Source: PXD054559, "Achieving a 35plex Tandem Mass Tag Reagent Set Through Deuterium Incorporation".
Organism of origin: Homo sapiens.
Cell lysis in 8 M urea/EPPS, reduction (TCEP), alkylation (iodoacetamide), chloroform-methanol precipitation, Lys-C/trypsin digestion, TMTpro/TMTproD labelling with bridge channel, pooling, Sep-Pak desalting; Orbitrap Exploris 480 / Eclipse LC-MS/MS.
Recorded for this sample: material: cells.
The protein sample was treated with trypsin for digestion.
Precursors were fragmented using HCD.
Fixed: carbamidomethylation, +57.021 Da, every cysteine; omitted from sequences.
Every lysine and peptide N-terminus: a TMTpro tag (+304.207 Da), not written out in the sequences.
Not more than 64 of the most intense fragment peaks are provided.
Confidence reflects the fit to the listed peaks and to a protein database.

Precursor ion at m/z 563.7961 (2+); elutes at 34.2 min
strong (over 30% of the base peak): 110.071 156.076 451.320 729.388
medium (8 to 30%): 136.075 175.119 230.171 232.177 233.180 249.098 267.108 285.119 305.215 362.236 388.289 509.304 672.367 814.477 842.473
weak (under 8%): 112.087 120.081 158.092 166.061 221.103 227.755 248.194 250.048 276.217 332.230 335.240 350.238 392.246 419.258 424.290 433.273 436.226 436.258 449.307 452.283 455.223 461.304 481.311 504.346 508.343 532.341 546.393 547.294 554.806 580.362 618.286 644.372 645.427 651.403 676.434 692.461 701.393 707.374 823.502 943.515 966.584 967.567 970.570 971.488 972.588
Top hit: GFYGIEH
Posterior probability: 0.98
Error: -0.3 ppm; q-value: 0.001; Source protein: General transcription factor IIE subunit 1 (GTF2E1, P29083); Position in protein: 24-30; Measured neutral mass: 1125.578 Da
Fragment assignments: 110.07 (Imm-H), 120.08 (Imm-F), 136.08 (Imm-Y), 156.08 (y1), 267.11 (y2-H2O), 285.12 (y2), 305.22 (tag ion), 362.24 (b1), 455.22 (y4), 481.31 (a2), 509.30 (b2), 618.29 (y5), 644.37 (a3), 672.37 (b3), 701.39 (a4), 729.39 (b4), 814.48 (a5), 842.47 (b5)